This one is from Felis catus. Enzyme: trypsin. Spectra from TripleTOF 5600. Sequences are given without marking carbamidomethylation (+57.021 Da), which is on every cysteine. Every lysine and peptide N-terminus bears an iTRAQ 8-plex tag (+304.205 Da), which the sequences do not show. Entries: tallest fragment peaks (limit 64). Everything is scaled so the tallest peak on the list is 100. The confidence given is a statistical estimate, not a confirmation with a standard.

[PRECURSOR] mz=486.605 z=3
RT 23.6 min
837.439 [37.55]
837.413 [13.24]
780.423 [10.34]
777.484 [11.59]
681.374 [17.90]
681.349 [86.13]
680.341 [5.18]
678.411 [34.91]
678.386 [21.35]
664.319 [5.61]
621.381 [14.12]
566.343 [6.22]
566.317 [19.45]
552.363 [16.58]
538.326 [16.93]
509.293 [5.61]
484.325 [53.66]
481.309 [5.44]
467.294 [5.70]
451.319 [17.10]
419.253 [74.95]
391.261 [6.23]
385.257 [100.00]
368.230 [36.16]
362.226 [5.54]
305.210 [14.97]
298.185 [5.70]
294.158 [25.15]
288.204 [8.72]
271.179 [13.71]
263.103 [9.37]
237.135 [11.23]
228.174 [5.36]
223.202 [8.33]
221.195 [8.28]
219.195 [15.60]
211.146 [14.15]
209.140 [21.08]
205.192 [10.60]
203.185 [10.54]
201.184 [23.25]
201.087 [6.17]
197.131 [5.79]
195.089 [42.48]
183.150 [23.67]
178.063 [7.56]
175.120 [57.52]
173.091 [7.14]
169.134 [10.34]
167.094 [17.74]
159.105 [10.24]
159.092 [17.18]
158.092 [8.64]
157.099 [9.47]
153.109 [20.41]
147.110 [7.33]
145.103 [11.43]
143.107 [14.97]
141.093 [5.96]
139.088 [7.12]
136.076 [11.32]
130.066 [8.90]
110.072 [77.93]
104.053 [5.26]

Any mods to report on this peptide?
The answer is no.

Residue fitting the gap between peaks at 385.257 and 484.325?
The difference is 99.068, which corresponds to valine (V), residue mass 99.068.

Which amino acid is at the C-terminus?
R, arginine.

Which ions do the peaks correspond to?
- y1 +R, 175.120
- y2 +I, 288.204
- y3 +P, 385.257
- y4 +V, 484.325
- y5 +H, 621.381
- y6 +G, 678.411
- y7 +V, 777.484
- b1 +N, 419.253
- b2 +F, 566.317
- b3 +D, 681.349
- b4 +V, 780.423
- b5 +G, 837.439
- y1-NH3, 158.092
- y2-NH3, 271.179
- y3-NH3, 368.230
- y4-NH3, 467.294
- b3-NH3, 664.319
- a1, 391.261
- a2, 538.326
- internal VG, 157.099
- internal GH-CO, 167.094
- internal PI-CO, 183.150
- internal GH, 195.089
- internal HV-CO, 209.140
- internal PI, 211.146
- internal HV, 237.135
- internal FD, 263.103
- internal VGH, 294.158
- imm H, 110.072

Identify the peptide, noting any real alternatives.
{"NFDVGHVPIR": "firm, 99%"}

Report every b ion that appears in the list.
b1, b2, b3, b4 and b5.

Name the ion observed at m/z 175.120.
m/z 175.120 is due to y1, that is, the last residue (R), charge 1+.

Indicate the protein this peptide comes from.
Methionine aminopeptidase 2 (METAP2, A0ABI7ZX71), residues 386 to 395.